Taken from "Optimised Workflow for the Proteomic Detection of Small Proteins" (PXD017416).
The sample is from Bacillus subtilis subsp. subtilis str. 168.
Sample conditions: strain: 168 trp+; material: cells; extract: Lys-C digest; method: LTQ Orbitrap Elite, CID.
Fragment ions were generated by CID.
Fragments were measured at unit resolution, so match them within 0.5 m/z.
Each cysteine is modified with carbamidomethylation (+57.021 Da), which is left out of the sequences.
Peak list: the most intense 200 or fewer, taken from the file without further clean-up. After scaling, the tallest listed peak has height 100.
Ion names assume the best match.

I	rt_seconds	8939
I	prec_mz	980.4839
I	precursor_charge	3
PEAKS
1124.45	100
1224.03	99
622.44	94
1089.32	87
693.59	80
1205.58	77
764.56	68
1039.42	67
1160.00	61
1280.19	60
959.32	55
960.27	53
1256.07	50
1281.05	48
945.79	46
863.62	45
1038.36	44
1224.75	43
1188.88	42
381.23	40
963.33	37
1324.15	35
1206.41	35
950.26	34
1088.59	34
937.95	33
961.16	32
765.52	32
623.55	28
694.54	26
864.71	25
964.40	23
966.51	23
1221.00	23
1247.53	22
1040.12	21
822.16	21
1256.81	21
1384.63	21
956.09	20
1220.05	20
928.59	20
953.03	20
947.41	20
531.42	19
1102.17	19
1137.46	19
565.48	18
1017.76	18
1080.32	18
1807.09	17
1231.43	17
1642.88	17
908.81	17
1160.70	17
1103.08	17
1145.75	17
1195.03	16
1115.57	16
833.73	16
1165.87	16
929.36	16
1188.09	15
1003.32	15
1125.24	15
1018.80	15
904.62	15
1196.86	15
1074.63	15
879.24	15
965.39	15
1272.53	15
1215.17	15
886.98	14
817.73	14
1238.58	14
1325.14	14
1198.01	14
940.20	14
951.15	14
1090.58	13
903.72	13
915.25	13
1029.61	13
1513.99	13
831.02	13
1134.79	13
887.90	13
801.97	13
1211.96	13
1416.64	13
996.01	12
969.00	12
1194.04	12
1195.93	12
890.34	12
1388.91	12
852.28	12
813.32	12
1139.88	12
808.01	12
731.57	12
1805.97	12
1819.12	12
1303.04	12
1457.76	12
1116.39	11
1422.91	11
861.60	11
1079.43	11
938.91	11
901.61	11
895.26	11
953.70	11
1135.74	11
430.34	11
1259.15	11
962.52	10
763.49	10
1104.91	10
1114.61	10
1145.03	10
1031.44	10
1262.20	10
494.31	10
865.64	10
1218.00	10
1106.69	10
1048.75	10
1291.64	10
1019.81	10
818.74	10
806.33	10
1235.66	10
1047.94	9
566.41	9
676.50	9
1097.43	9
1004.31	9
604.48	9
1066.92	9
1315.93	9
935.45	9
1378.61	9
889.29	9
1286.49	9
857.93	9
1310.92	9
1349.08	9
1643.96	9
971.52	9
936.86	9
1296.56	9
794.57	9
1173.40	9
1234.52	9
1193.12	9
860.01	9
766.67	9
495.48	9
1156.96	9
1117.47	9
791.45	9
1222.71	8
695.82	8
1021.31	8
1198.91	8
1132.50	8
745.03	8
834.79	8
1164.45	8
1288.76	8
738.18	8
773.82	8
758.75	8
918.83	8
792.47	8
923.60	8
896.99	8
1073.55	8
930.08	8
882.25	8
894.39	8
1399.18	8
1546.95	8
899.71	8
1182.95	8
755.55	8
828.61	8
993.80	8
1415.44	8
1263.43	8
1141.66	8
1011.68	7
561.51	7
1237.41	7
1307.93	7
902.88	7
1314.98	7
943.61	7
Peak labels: y3 at 381.23, y4 at 494.31, y5 at 565.48, y6 at 622.44, y7 at 693.59, y8 at 764.56, y9 at 863.62, y12 at 1134.79, y23(2+) at 1156.96, y24(2+) at 1205.58, y25(2+) at 1256.07, b4 at 430.34, b5 at 531.42, b8 at 890.34, b16 at 1642.88, b16(2+) at 822.16, b17 at 1805.97, b17(2+) at 903.72, b20(2+) at 1039.42, b21(2+) at 1088.59, b22(2+) at 1124.45, b23(2+) at 1160.00, b25(2+) at 1224.03, b26(2+) at 1280.19, b27-H2O(2+) at 1314.98, y6 isotope at 623.55, y7 isotope at 694.54, y8 isotope at 765.52, y9 isotope at 864.71, y12 isotope at 1135.74, b16 isotope at 1643.96
Proposed peptides: {"(carb)-ESGITPDFTAGHSLGEYSALVAAGALSFK": 0.75, "none of these": 0.25}